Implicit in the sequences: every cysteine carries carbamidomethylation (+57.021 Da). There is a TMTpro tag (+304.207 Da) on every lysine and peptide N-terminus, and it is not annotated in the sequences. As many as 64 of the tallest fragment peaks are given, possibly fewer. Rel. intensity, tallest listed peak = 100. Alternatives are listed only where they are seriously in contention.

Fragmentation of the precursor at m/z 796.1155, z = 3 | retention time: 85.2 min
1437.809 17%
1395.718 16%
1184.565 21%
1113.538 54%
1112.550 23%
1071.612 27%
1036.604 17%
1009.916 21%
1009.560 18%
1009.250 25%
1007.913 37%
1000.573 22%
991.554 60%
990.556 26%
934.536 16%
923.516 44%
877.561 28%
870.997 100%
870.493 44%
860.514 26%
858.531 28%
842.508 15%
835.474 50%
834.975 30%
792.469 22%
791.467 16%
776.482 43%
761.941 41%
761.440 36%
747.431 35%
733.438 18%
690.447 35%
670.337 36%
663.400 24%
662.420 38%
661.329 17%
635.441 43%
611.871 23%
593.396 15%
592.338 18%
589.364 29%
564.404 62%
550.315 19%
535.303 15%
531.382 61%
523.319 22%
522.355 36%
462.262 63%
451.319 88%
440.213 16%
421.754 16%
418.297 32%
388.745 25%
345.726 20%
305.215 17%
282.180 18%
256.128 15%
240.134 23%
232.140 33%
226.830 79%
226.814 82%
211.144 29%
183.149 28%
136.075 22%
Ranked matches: {"GGAVGTLMSNM[+15.9949]GLELALK": 0.95}
Formula: C91[13C]14H182N22[15N]4O31S2; Mass error: -0.4 ppm; Share of listed intensity explained: 19%; Cleavages seen: 8 of 17; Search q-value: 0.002; Measured neutral mass: 2385.325 Da
Assigned peaks:
- 451.319: y1
- 564.404: y2
- 635.441: y3
- 877.561: y5
- 589.364: b4
- 747.431: b6
- 860.514: b7
- 991.554: b8
- 842.508: b7-H2O
- 305.215: whole tag

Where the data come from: Protease: trypsin. Instrument = Orbitrap Fusion Lumos.